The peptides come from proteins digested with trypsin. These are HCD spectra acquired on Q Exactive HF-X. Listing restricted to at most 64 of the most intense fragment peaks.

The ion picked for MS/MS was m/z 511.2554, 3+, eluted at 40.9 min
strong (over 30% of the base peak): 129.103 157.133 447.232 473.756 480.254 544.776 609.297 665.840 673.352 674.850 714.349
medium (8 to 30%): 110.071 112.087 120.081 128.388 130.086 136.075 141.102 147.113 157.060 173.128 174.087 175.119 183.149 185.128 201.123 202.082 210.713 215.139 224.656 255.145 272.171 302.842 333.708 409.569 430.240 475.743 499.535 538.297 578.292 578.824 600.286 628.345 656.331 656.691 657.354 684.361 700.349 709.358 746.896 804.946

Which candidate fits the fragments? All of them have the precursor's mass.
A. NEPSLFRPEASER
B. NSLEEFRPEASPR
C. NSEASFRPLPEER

Option B, NSLEEFRPEASPR. Matched b and y ions per candidate: 2 for A, 10 for B and 4 for C.

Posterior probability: 99%
Annotated peaks:
| m/z | ion |
|---|---|
| 112.087 | immonium R-NH3 |
| 120.081 | immonium F |
| 173.128 | internal-SL-CO |
| 174.087 | a2 |
| 175.119 | y1 |
| 201.123 | internal-SL |
| 202.082 | b2 |
| 255.145 | y2-NH3 |
| 272.171 | y2 |
| 430.240 | y4 |
| 480.254 | y8++ |
| 544.776 | y9++ |
| 609.297 | y10++ |
| 656.331 | y6 |
| 665.840 | y11++ |
| 700.349 | y12-H2O++ |
| 709.358 | y12++ |